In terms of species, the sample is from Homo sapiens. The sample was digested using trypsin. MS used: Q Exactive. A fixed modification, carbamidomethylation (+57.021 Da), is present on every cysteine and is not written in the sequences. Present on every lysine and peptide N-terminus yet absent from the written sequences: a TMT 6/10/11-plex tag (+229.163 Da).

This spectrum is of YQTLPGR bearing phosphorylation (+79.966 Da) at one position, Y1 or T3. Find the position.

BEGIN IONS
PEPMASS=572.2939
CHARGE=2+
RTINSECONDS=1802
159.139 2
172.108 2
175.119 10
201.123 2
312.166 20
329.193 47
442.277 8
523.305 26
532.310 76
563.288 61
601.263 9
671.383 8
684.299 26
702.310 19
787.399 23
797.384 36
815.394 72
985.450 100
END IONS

Site = Y1; peptide = Y(ph)QTLPGR. Fits Y1, not T3: b2 at 601.263 and y6 at 671.383.

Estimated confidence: almost certain
Peaks accounted for: y1 = 175.119, y3-NH3 = 312.166, y3 = 329.193, y4 = 442.277, parent-H3PO4(2+) = 523.305, parent-H2O(2+) = 563.288, b2 = 601.263, y6 = 671.383, b3-H2O = 684.299, b3 = 702.310, a4 = 787.399, b4-H2O = 797.384, b4 = 815.394